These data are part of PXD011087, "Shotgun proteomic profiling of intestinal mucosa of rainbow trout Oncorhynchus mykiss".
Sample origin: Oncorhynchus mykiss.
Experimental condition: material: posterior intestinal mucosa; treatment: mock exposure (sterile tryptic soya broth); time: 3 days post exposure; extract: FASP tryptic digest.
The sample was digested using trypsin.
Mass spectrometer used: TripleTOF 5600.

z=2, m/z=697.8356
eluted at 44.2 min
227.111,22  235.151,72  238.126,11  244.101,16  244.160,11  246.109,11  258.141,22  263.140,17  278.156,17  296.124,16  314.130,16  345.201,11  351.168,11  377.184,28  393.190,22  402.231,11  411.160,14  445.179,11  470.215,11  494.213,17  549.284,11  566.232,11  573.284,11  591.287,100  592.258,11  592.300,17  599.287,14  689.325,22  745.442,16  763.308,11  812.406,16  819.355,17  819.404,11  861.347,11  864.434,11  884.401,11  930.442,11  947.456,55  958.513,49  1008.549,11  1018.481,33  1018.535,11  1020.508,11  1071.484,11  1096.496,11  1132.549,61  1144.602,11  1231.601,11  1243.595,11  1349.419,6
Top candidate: YVNAQDLPTDMK
Assignment confidence: 99%
Elemental formula: C60H95N15O21S
Mass error: +1.3 ppm
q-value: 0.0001
Measured neutral mass: 1393.657 Da
Peak identities:
227.111,22(?)  235.151,72(?)  238.126,11(?)  244.101,16(?)  244.160,11(?)  246.109,11(?)  258.141,22(?)  263.140,17(b2+)  278.156,17(y2+)  296.124,16(?)  314.130,16(?)  345.201,11(?)  351.168,11(?)  377.184,28(b3+)  393.190,22(y3+)  402.231,11(?)  411.160,14(?)  445.179,11(PTDM internal)  470.215,11(?)  494.213,17(?)  549.284,11(?)  566.232,11(?)  573.284,11(y5-H2O+)  591.287,100(y5+)  592.258,11(?)  592.300,17(?)  599.287,14(?)  689.325,22(p-NH3++)  745.442,16(?)  763.308,11(?)  812.406,16(?)  819.355,17(?)  819.404,11(y7+)  861.347,11(?)  864.434,11(?)  884.401,11(b8-NH3+)  930.442,11(y8-NH3+)  947.456,55(y8+)  958.513,49(?)  1008.549,11(?)  1018.481,33(y9+)  1018.535,11(?)  1020.508,11(?)  1071.484,11(?)  1096.496,11(?)  1132.549,61(y10+)  1144.602,11(?)  1231.601,11(y11+)  1243.595,11(?)  1349.419,6(?)